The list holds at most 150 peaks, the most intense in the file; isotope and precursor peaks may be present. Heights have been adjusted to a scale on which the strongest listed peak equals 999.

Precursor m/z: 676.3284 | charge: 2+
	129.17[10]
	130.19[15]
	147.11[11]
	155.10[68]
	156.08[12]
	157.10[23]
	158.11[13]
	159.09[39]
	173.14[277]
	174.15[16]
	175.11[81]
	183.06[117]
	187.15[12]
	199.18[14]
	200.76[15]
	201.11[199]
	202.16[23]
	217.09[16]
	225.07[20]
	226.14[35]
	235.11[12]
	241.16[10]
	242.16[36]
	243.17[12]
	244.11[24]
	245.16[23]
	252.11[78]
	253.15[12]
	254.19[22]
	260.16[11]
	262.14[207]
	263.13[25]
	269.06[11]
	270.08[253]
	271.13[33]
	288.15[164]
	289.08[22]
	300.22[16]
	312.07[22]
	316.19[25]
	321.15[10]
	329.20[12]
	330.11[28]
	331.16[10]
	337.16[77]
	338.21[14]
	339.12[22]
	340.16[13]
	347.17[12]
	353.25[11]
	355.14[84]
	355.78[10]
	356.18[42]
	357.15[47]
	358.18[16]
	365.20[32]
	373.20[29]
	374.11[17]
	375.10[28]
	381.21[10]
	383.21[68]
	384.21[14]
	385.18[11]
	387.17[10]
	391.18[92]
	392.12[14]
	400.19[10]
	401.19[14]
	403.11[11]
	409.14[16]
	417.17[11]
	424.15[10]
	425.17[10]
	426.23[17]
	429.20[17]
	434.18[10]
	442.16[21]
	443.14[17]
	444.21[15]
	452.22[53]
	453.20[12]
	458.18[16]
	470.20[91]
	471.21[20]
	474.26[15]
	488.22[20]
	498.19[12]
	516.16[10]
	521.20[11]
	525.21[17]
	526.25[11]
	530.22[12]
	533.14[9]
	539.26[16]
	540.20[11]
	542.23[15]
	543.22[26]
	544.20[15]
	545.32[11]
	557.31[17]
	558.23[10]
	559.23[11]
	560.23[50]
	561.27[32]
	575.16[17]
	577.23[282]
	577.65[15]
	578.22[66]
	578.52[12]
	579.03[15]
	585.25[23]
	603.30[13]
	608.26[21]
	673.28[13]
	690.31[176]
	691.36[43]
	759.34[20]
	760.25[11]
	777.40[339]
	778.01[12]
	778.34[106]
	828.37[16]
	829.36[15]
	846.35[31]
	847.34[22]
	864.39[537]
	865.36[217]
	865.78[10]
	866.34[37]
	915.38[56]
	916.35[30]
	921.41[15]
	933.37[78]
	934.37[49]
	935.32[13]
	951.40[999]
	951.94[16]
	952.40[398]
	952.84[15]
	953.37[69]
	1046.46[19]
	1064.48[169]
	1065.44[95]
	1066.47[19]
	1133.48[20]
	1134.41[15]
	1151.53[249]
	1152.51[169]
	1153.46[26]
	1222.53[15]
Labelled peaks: 157.10 is y1-H2O; 159.09 is imm. W; 173.14 is a2; 175.11 is y1; 183.06 is b2-H2O; 201.11 is b2; 244.11 is y2-H2O; 262.14 is y2; 270.08 is b3-H2O; 288.15 is b3; 383.21 is b4-H2O; 384.21 is b4-H2O M+1; 391.18 is y3; 392.12 is y3 M+1; 470.20 is b5-H2O; 471.21 is b5-H2O M+1; 560.23 is y4-NH3; 577.23 is y4; 690.31 is y5; 691.36 is y5 M+1; 777.40 is y6; 846.35 is y7-H2O; 864.39 is y7; 865.36 is y7 M+1; 951.40 is y8; 1064.48 is y9; 1065.44 is y9 M+1; 1151.53 is y10; 1152.51 is y10 M+1
Peptide candidates: {"EASLSSSLWESR": "99%"}
Modified residues: none
Chemical formula: C57H90N16O22
Calculated mass: 1350.6416 Da
Precursor mass error: +0.5 ppm
Matched intensity: 62%
Bond coverage: 10 of 11
Protein match: glutamate synthase (ferredoxin) (Tery_0466, Q119A1)
Residues: 271-282
Neutral mass: 1350.642 Da
Residues whose order the peaks leave open: E1-A2

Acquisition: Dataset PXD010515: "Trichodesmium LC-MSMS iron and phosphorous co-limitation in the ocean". The biological material was derived from Trichodesmium erythraeum IMS101. Sample details: strain: IMS101. The digest was prepared with trypsin. Acquisition instrument: Orbitrap Fusion. Low-resolution MS/MS; allow 0.5 m/z on fragment masses.